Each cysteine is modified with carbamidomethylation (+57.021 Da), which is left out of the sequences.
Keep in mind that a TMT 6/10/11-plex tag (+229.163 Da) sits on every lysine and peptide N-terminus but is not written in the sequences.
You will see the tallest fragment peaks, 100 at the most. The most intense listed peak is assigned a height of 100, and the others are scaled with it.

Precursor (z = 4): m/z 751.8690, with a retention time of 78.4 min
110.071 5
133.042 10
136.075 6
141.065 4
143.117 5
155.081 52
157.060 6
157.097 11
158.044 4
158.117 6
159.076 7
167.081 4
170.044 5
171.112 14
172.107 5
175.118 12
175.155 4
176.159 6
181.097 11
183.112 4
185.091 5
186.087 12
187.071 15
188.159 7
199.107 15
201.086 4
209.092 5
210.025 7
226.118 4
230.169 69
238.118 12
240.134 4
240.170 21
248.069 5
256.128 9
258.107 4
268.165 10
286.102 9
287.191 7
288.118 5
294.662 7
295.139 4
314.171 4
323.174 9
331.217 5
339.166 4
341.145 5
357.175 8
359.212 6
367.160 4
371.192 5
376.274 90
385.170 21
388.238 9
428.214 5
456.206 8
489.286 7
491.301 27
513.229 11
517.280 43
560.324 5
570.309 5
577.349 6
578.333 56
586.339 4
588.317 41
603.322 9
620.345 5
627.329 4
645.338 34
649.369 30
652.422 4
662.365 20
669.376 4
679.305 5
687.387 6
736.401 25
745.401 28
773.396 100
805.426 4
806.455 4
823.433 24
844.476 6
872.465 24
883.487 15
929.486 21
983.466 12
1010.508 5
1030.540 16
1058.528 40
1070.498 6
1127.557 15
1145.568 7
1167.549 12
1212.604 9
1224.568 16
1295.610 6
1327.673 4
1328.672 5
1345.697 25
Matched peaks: y_1 376.274, y_2 491.301, y_3 578.333, y_4 649.369, y_5 736.401, y_6 823.433, y_7 983.466, y_8 1070.498, y_9 1167.549, y_10 1224.568, y_11 1295.610, b_1 287.191, b_2 388.238, b_3 517.280, b_4 588.317, b_5 645.338, b_6 773.396, b_7 872.465, b_8 929.486, b_9 1058.528, b_11 1212.604, y_3-H2O 560.324, y_6-H2O 805.426, b_4-H2O 570.309, b_5-H2O 627.329, a_3 489.286, a_6 745.401, a_7 844.476, a_9 1030.540, internal-TG-H2O 141.065, internal-GI-CO 143.117, internal-PG 155.081, internal-VG 157.097, internal-TG 159.076, internal-PS-H2O 167.081, internal-GI 171.112, internal-PT-H2O 181.097, internal-PS 185.091, internal-GQ 186.087, internal-GE 187.071, internal-PT 199.107, internal-EA 201.086, internal-AGP 226.118, internal-PTG-H2O 238.118, internal-SC 248.069, internal-PTG 256.128, internal-EAG 258.107, internal-PGI 268.165, internal-TGE 288.118, internal-GEPG 341.145, internal-PTGE 385.170, internal-PTGEA 456.206, internal-PTGEAG 513.229, Imm-C(cam) 133.042, tag ion 230.169
Leading candidate: GTEAGQVGEPGIPTGEAGPSCSSASDK (very strong, 99%)
Modifications: only the fixed ones; Formula: C118[13C]8H204N32[15N]2O48S; Calculated monoisotopic mass: 3003.4497 Da; Mass error: -0.9 ppm; Explained intensity: 76%; Bonds covered: 21 of 26; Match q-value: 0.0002; From protein: Protein phosphatase 1G (PPM1G, O15355); Measured neutral mass: 3003.447 Da; Residues the ladder does not order: P10-G11, I12-E16

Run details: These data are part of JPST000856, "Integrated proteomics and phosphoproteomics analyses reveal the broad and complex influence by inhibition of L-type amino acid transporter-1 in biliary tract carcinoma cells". The sample originates from Homo sapiens. Cells treated with JPH203 for 1 day; proteins digested, TMT-labelled, phosphopeptides enriched by immobilized metal affinity chromatography (IMAC) or whole proteome analysed; fractionated; LC-MS/MS on Q Exactive with MS2-based TMT quantitation. Conditions of this sample: strain: KKU-100; material: biliary tract cancer cells; extract: whole proteome. Digested with trypsin. Tandem mass spectra were obtained on Q Exactive.